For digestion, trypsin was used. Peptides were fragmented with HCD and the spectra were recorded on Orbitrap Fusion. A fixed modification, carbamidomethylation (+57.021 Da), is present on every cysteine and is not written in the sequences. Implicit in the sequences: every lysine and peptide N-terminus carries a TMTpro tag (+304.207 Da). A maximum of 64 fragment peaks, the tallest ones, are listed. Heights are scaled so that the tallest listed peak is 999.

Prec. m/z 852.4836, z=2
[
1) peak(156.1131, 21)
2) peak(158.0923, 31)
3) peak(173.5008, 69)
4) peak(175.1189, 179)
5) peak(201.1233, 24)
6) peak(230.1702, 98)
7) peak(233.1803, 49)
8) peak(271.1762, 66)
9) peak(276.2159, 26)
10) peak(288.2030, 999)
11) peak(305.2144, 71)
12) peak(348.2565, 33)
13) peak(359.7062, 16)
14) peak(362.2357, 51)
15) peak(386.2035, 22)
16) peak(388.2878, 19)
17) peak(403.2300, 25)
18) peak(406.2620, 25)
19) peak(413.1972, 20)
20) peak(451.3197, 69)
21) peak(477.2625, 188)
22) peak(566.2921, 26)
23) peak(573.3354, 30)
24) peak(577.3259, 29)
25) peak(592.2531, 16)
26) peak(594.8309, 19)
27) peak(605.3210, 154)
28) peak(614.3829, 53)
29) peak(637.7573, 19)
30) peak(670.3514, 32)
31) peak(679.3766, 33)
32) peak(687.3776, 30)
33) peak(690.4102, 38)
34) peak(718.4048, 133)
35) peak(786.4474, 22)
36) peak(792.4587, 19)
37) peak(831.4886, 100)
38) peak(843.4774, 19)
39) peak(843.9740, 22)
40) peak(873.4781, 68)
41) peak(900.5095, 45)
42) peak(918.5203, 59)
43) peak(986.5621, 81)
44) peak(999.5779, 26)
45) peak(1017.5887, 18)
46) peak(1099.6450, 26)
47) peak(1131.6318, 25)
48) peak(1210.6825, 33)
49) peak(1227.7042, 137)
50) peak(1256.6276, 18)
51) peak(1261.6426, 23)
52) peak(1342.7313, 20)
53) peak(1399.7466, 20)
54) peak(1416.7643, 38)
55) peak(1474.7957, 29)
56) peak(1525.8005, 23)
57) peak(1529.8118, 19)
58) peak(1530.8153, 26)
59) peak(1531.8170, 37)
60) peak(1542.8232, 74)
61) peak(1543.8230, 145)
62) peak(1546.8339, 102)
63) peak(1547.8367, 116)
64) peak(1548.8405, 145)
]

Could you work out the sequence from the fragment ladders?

The precursor ion (m/z 852.4836, charge 2+) has a neutral mass of 1702.953 Da.

Start at 19.018 (water plus a proton) and follow the y series from the C-terminus:
y1 175.1189: +156.1011 = R
y2 288.2030: +113.0841 = L/I
y3 403.2300: +115.0270 = D
y5 573.3354: +170.1054 = maybe A + V, or G + L/I; order not shown
y6 687.3776: +114.0422 = N
y7 786.4474: +99.0698 = V
y8 873.4781: +87.0307 = S
y9 986.5621: +113.0840 = L/I
y10 1099.6450: +113.0829 = L/I
y11 1227.7042: +128.0592 = Q
y12 1342.7313: +115.0271 = D
Step from the final y ion to the whole peptide (MH+): 361.23 = G with the terminal +304.21

From a start of one proton (1.007), the b ions read from the N-terminal end:
b1 362.2357: +361.2284 = G with the terminal +304.21
b2 477.2625: +115.0268 = D
b3 605.3210: +128.0585 = Q
b4 718.4048: +113.0838 = L/I
b5 831.4886: +113.0838 = L/I
b6 918.5203: +87.0317 = S
b7 1017.5887: +99.0684 = V
b8 1131.6318: +114.0431 = N
b? 1416.7643: +285.1325 = maybe E + R, or V + W; order not shown
The gap from the last b ion to the whole peptide (MH+, less water) is 269.19, which corresponds to maybe L/I + R; order not shown

From these steps alone: GDQLLSVN(170.1054 Da)DLR. L = Leu or Ile.

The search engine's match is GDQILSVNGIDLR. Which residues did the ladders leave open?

170.1054 Da is GI, whose residues add up to 170.106.
Calculated mass 1702.954 Da; observed 1702.953 Da.

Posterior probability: 0.99
Fragment ions:
y1-NH3 158.09
y1 175.12
int LS 201.12
y2-NH3 271.18
y2 288.20
tag ion 305.21
b1 362.24
y3-NH3 386.20
y3 403.23
b2 477.26
y5 573.34
a3 577.33
b3 605.32
y6-NH3 670.35
y6 687.38
a4 690.41
b4 718.40
y7 786.45
b5 831.49
p-H2O²⁺ 843.48
p-NH3²⁺ 843.97
y8 873.48
b6-H2O 900.51
b6 918.52
y9 986.56
b7-H2O 999.58
b7 1017.59
y10 1099.65
b8 1131.63
y11-NH3 1210.68
y11 1227.70
y12 1342.73
b11-NH3 1399.75
b11 1416.76